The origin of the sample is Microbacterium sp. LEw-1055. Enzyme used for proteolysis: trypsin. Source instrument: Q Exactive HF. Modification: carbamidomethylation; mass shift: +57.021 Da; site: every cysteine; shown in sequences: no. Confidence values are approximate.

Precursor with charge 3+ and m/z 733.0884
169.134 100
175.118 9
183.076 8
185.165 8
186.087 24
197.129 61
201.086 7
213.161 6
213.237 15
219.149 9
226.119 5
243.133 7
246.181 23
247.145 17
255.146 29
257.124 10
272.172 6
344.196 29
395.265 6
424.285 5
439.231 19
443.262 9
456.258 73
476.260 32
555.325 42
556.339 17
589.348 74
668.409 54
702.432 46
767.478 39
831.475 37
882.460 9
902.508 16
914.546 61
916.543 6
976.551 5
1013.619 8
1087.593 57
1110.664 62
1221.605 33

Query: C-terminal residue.
Arginine, i.e. R.

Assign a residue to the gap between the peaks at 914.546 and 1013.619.
gap=99.073; residue=valine (V); residue mass=99.068

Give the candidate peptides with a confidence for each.
1. HGPIALIEAGQPVFVIVPSPR (firm)

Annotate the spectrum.
int. PV-CO = 169.134 | y1 = 175.118 | int. EA-H2O = 183.076 | int. VI-CO = 185.165 | int. GQ = 186.087 | int. PV = 197.129 | int. EA = 201.086 | int. VI = 213.161 | int. VF-CO = 219.149 | int. QP = 226.119 | int. IE = 243.133 | int. VF = 247.145 | y2-NH3 = 255.146 | int. AGQ = 257.124 | y2 = 272.172 | int. PVF = 344.196 | int. PIAL = 395.265 | y4-NH3 = 439.231 | y4 = 456.258 | b5 = 476.260 | y5 = 555.325 | b6 = 589.348 | y6 = 668.409 | b7 = 702.432 | y7 = 767.478 | b8 = 831.475 | b9 = 902.508 | y8 = 914.546 | y9 = 1013.619 | b11 = 1087.593 | y10 = 1110.664

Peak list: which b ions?
b5, b6, b7, b8, b9 and b11.

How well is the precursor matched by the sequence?
We calculate m/z 733.0879, so the error is +0.7 ppm.